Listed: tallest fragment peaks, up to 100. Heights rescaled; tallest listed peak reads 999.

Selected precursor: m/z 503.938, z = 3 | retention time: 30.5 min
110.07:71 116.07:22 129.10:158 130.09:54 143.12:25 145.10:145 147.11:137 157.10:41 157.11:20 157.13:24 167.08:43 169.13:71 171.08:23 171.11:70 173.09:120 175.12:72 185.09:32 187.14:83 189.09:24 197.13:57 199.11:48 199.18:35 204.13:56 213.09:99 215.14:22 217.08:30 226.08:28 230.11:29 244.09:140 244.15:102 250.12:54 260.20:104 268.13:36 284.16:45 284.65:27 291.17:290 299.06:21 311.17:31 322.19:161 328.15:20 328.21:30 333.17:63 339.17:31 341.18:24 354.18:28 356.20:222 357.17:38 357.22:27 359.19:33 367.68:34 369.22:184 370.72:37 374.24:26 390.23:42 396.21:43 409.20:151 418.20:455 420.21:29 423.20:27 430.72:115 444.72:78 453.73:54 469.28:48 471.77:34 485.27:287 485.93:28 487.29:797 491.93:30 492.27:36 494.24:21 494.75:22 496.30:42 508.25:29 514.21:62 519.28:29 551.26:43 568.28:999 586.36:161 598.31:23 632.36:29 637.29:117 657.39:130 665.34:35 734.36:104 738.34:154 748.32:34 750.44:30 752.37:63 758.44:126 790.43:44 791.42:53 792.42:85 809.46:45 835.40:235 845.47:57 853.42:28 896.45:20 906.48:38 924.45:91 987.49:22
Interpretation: no reliable match

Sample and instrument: The analysed material came from Methylocystis hydrogenophila. Enzymatic digestion was performed using trypsin. The spectra were recorded on Q Exactive.